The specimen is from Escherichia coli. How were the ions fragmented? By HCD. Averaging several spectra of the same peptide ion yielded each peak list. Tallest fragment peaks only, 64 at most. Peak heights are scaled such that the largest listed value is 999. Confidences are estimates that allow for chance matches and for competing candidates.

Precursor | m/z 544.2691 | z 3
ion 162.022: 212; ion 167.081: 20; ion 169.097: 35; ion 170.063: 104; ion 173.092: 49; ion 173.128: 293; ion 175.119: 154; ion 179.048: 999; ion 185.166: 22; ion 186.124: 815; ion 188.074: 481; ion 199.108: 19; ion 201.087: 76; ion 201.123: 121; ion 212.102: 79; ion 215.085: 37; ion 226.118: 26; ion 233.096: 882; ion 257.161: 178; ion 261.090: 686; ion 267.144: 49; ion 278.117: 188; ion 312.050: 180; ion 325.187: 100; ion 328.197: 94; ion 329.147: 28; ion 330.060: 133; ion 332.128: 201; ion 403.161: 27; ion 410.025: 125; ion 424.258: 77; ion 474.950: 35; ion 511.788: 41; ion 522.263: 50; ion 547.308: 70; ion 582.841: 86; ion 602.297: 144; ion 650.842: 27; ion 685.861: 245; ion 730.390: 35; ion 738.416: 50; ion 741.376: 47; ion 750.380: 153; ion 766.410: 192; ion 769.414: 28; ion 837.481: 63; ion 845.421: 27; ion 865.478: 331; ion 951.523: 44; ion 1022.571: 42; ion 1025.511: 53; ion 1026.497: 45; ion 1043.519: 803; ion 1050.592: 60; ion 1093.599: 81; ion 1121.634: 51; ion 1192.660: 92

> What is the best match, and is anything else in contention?
1) MEAAGKPTDKPNLVC[Carbamidomethyl], near certain, 99%

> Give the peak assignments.
179.05 y1
278.12 y2
602.30 y5
730.39 y6
845.42 y7
1043.52 y9
522.26 y9^2
685.86 y13^2
750.38 y14^2
261.09 b2
332.13 b3
403.16 b4
1025.51 y9-18
1026.50 y9-17
741.38 y14-18^2
233.10 a2
173.09 internal-EA-28
186.12 internal-GK
199.11 internal-PT
201.09 internal-EA
212.10 internal-PN
257.16 internal-AGK
325.19 internal-PNL
328.20 internal-AAGK
329.15 internal-EAAG
424.26 internal-PNLV

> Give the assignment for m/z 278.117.
The annotation at m/z 278.117 is y2, which stands for the last 2 residues (VC), charge 1+.

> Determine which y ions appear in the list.
y1, y2, y5, y6, y7, y9, y13 and y14.